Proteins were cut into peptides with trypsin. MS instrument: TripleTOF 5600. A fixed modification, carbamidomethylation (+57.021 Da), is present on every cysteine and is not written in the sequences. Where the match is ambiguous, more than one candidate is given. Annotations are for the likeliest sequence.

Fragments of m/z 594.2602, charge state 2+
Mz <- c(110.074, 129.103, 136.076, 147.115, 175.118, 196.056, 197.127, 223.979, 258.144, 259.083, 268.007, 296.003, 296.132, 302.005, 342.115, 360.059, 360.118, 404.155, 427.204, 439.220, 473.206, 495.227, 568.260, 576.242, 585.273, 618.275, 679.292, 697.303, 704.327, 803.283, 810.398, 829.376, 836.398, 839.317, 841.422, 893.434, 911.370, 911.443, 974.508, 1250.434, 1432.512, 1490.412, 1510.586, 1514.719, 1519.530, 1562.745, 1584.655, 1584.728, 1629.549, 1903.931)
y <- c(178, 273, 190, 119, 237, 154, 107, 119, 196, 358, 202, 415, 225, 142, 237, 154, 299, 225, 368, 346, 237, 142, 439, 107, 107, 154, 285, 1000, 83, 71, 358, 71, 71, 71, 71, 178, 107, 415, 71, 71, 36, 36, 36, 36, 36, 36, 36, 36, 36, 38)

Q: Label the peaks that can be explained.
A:
- y1, 147.115
- y3, 439.220
- y4, 568.260
- y5, 697.303
- y6, 810.398
- y7, 911.443
- y1-H2O, 129.103
- y2-H2O, 258.144
- y5-H2O, 679.292
- y7-H2O, 893.434
- b3-H2O, 360.118
- b4-H2O, 473.206
- imm(Y), 136.076

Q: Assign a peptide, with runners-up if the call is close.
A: EM[+15.9949]TLEEYEK
Chance of being right: 0.99